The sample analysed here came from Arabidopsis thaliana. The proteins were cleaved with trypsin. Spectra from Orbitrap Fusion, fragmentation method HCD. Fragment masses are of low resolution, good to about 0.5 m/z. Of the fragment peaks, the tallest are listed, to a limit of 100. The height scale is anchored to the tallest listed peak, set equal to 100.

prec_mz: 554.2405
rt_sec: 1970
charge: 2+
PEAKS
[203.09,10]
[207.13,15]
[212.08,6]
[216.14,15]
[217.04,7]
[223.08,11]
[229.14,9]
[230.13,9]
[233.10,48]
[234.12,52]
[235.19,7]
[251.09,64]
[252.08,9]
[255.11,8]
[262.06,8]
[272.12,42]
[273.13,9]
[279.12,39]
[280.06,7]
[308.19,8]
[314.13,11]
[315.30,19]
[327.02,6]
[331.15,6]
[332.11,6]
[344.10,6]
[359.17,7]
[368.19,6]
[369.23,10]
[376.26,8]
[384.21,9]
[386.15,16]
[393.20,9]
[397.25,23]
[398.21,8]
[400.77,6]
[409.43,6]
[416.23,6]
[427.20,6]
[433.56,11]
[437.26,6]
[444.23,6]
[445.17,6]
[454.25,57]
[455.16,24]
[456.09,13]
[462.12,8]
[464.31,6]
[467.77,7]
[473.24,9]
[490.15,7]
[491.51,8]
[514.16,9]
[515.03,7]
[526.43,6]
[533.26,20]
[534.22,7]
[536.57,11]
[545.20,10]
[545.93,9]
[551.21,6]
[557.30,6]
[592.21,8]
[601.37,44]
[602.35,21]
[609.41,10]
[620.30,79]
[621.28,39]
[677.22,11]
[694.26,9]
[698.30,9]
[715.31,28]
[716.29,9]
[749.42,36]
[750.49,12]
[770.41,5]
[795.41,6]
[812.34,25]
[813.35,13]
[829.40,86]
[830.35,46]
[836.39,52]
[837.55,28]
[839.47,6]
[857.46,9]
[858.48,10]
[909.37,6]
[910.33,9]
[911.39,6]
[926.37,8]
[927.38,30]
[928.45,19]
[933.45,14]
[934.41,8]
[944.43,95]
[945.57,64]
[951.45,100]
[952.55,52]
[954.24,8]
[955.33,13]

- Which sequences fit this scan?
  YDNNFGYSK
How sure: 99%

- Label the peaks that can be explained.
  234.12: y2, 397.25: y3, 454.25: y4, 601.37: y5, 715.31: y6, 829.40: y7, 944.43: y8, 279.12: b2, 393.20: b3, 216.14: y2-H2O, 437.26: y4-NH3, 698.30: y6-NH3, 812.34: y7-NH3, 926.37: y8-H2O, 490.15: b4-NH3, 694.26: b6-NH3, 251.09: a2, 545.20: parent-H2O 2+, 398.21: y3 13C, 455.16: y4 13C, 602.35: y5 13C, 716.29: y6 13C, 813.35: y7-NH3 13C, 830.35: y7 13C, 945.57: y8 13C